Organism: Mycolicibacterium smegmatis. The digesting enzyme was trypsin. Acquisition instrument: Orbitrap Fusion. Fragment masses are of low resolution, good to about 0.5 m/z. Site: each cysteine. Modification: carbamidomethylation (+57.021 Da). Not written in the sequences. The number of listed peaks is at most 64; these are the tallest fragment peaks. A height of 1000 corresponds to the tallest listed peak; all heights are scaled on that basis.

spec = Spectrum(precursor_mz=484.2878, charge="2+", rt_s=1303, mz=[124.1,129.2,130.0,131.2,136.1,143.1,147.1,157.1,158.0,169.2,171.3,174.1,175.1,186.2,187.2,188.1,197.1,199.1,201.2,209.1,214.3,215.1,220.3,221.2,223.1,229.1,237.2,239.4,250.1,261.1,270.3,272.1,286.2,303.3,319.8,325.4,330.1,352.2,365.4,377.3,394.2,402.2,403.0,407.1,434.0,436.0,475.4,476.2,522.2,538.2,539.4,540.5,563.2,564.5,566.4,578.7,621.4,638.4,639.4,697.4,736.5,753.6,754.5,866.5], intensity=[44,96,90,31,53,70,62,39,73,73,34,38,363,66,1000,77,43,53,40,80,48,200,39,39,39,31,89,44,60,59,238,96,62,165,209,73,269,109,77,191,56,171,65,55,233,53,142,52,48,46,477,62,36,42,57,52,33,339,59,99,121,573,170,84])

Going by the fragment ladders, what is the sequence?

From precursor m/z 484.2878 and charge 2+, the neutral mass comes to 966.561 Da.

With water plus a proton (19.018) as the starting point, the y ladder from the C-terminus reads:
y1 175.1: +156.1 = R
y2 303.3: +128.2 = K/Q
y3 402.2: +98.9 = V
y4 539.4: +137.2 = H
y5 638.4: +99.0 = V
y6 753.6: +115.2 = D
y7 866.5: +112.9 = L/I
Going from the last y ion to the whole peptide (MH+): 101.1 = T

b series, read from the N-terminus, beginning at a proton (1.007):
b2 215.1: +214.1 = perhaps D + V, or L/I + T (order unknown)
b3 330.1: +115.0 = D
b5 566.4: +236.3 = perhaps H + V (order unknown)
The whole peptide (MH+ - H2O) lies 383.2 above the last b ion, matching a gap that this step does not resolve

Match: TLDVHVKR, calculated mass 966.561 Da. Caveat: nothing in these steps tells L from I or K from Q.

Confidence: 99%
Fragment annotation:
a2 187.2
y6 753.6
y4 539.4
y1 175.1
y5 638.4
b3 330.1
y4++ 270.3
y7++ 434.0
y5++ 319.8
b2 215.1
y6++ 377.3
y3 402.2
y6 13C 754.5
y2 303.3
precursor-H2O++ 475.4
y6-NH3 736.5
y7 866.5
y1-NH3 158.0
y2-NH3 286.2
y4 13C 540.5
y5 13C 639.4
b5 566.4
b2-H2O 197.1
y1-H2O 157.1
y5-NH3 621.4